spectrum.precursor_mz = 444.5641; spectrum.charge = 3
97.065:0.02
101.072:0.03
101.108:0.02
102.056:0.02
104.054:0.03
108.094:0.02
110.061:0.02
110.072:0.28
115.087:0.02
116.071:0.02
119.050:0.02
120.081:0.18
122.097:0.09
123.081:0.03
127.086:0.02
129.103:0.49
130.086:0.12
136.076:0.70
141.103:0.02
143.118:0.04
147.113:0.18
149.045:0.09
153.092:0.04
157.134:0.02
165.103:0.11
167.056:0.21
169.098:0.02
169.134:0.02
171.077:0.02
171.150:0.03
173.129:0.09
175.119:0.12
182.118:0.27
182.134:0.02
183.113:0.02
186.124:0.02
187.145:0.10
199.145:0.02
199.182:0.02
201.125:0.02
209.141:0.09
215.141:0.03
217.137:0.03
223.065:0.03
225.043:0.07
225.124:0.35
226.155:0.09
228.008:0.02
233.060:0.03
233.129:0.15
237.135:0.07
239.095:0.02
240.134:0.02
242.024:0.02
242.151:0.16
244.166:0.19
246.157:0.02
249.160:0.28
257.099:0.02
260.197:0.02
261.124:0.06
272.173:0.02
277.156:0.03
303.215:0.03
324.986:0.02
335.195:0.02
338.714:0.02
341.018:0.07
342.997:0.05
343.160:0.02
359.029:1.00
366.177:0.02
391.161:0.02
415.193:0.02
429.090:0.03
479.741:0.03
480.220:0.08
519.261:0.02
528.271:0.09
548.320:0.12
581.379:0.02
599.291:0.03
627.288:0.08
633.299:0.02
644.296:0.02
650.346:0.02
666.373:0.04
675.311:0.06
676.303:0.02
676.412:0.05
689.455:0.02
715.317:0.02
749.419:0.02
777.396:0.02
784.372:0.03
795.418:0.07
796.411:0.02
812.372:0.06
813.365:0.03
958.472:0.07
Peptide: LYPYEERHPK
Chance of being right: 0.90
Runners-up: -
Mods: none
Molecular formula: C62H90N16O17
Monoisotopic mass: 1330.6670 Da
Precursor mass error: +2.6 ppm
Intensity explained: 37%
Bond coverage: 6 of 9
Cleavage: one end was not made by the enzyme
Order not fixed by the main ion series: L1-Y2, E6-H8
Fragment annotation: Imm-Y (136.076), y1-H2O+ (129.103), a2+ (249.160), Imm-H (110.072), y2+ (244.166), y1+ (147.113), y1-NH3+ (130.086), y2-H2O+ (226.155), y8++ (528.271), y7+ (958.472), y6+ (795.418), internal-PYEER (675.311), internal-PYEERH (812.372), y5+ (666.373), y7++ (479.741), b2+ (277.156), b4-H2O+ (519.261), internal-EER (415.193), Imm-E (102.056), y6-H2O+ (777.396), Imm-K (101.108)

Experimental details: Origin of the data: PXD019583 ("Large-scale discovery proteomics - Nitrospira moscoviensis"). Sample organism: Nitrospira moscoviensis. Conditions of this sample: strain: M-1; genome: NZ_CP011801.1; material: cells; medium: NOB mineral salts medium with nitrite; setting: membrane bioreactor, steady state; extract: membrane protein fraction (DDM solubilised). The proteins were cleaved with trypsin. The mass spectrometer used for acquisition was Q Exactive.